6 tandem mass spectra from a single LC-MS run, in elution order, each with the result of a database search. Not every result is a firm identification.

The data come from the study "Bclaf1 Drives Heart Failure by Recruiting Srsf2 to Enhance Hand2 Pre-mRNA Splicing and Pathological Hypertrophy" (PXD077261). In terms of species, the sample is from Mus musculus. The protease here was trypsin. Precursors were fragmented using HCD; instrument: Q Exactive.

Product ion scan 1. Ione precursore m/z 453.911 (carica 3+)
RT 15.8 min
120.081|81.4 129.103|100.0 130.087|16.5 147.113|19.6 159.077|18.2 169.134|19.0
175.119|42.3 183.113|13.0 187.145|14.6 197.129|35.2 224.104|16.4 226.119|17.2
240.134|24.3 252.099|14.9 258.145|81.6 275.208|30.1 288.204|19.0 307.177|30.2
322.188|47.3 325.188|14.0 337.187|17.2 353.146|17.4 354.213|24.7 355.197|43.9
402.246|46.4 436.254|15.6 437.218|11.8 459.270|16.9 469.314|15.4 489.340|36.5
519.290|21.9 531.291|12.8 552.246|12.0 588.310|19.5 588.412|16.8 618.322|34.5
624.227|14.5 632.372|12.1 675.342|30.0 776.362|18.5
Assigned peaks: 402.246 y3 | 175.119 y1 | 675.342 y5 | 588.310 y4
What it could be:
1. NSKIEISE(cam)LNR - 0.25
2. NSKIE(cam)ISELNR - 0.10
3. another sequence or form - 0.65

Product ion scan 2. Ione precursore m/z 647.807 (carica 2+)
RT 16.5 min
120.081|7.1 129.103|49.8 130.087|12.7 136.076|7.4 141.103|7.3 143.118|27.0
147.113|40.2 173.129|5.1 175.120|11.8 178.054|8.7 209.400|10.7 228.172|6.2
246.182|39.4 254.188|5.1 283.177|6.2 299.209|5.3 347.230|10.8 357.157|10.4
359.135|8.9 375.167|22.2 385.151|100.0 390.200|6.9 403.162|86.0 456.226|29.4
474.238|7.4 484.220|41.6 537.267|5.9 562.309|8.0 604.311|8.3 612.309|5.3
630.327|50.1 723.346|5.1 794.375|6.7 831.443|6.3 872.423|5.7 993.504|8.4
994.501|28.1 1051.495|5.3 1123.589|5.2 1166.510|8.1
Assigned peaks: 129.103 y1-18 | 147.113 y1 | 130.087 y1-17 | 1166.510 y9 | 120.081 imm F | 390.200 y3 | 537.267 y4 | 723.346 y5
What it could be:
1. KDAE(cam)AWFNEK - 0.30
2. KD(cam)AEAWFNEK - 0.05
3. another sequence or form - 0.65

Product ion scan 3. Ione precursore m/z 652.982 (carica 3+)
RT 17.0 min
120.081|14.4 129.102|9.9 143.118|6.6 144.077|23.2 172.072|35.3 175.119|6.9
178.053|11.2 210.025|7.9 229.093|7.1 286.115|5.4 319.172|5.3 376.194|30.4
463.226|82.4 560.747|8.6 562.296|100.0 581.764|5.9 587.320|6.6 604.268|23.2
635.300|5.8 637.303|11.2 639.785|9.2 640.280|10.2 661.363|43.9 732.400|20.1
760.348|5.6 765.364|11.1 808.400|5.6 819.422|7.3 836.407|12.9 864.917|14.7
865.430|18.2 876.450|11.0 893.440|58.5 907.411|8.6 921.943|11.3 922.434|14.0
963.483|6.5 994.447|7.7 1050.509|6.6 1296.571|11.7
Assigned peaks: 562.296 y6 | 463.226 y5 | 893.440 y20^2+ | 661.363 y7 | 172.072 b2 | 376.194 y4 | 144.077 a2 | 604.268 b14-18^2+ | 732.400 y8 | 864.917 y19^2+ | 120.081 imm F | 836.407 y18^2+ | 1296.571 b15 | 921.943 y21^2+ | 876.450 y10 | 640.280 b15-17^2+ | 639.785 b15-18^2+ | 560.747 b13-18^2+ | 907.411 b10 | 994.447 b11 | 819.422 y9 | 229.093 b3 | 175.119 y1 | 1050.509 y12 | 963.483 y11 | 760.348 b9 | 286.115 b4 | 319.172 y3
What it could be:
1. (cam)-GGGGGGFRGFSSGSAVVSGGSR - 0.70
2. another sequence or form - 0.30

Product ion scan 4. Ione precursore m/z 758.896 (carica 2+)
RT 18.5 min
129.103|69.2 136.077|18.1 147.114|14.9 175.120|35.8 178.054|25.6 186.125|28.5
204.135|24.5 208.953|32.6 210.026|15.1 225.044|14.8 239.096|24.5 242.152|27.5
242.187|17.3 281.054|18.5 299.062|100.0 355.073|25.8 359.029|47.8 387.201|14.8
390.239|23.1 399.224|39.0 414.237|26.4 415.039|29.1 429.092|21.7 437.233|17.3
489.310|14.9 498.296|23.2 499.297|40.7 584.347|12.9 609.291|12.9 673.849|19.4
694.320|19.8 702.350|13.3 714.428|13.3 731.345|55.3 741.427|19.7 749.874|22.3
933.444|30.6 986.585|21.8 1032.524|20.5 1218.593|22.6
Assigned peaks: 129.103 y1-18 | 186.125 y2-18 | 414.237 b4 | 204.135 y2 | 390.239 y4 | 1218.593 y11 | 1032.524 y9 | 673.849 y12^2+ | 147.114 y1 | 702.350 y13^2+ | 584.347 b6
What it could be:
1. LGKDAVE(cam)DLESVGK - 0.25
2. LGKDAVEDLE(cam)SVGK - 0.25
3. LGKDAVED(cam)LESVGK - 0.20
4. another sequence or form - 0.30

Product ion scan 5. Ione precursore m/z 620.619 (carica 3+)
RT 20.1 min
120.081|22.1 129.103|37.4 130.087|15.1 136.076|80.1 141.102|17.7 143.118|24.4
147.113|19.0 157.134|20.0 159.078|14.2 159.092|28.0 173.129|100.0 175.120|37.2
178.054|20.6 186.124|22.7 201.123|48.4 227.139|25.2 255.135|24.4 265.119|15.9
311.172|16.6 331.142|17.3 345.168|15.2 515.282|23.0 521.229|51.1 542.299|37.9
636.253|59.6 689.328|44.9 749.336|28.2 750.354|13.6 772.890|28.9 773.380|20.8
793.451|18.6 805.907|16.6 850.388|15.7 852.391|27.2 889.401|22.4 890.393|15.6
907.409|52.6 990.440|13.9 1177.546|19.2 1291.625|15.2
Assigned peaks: 136.076 imm Y | 636.253 y4 | 907.409 y7 | 521.229 y3 | 689.328 b6 | 542.299 b5 | 175.120 y1 | 749.336 y5 | 159.092 imm W | 852.391 b7 | 186.124 b2 | 889.401 y7-18 | 265.119 internal YT | 850.388 y6 | 345.168 b6^2+ | 159.078 internal TG | 990.440 y8-18
What it could be:
1. KGAD(cam)IM(ox)YTGTLDC(cam)WR - 0.45
2. (cam)-KGADIM(ox)YTGTLDC(cam)WR - 0.20
3. K(cam)GADIM(ox)YTGTLDC(cam)WR - 0.05
4. another sequence or form - 0.30

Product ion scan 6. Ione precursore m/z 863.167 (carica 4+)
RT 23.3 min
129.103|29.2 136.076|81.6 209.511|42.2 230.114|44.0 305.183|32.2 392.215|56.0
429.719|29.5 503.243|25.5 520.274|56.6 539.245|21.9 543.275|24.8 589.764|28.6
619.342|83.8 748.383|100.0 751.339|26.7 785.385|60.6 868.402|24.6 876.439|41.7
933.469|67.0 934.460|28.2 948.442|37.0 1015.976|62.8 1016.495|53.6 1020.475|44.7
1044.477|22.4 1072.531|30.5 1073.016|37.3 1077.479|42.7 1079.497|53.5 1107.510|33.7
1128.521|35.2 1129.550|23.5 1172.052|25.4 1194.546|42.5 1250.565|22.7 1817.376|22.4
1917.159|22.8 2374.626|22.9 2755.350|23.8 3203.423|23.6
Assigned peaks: 748.383 y7 | 619.342 y6 | 136.076 imm Y | 933.469 y9 | 1015.976 y19^2+ | 785.385 b6 | 520.274 y5 | 392.215 y4 | 230.114 internal TQ | 1077.479 b8 | 1194.546 y12 | 876.439 y8 | 948.442 b7 | 1128.521 b18^2+ | 1107.510 y11 | 305.183 y3 | 1072.531 y20^2+ | 429.719 y8-18^2+ | 129.103 y1-18 | 589.764 b9^2+ | 503.243 y5-17 | 1172.052 b19^2+ | 543.275 b4 | 1250.565 b21-17^2+ | 539.245 b8^2+
What it could be:
1. KDIE(cam)NQYETQITQIEHEVSSSGQEVQSSAK - 0.25
2. KD(cam)IENQYETQITQIEHEVSSSGQEVQSSAK - 0.25
3. (cam)-KDIENQYETQITQIEHEVSSSGQEVQSSAK - 0.15
4. K(cam)DIENQYETQITQIEHEVSSSGQEVQSSAK - 0.05
5. another sequence or form - 0.30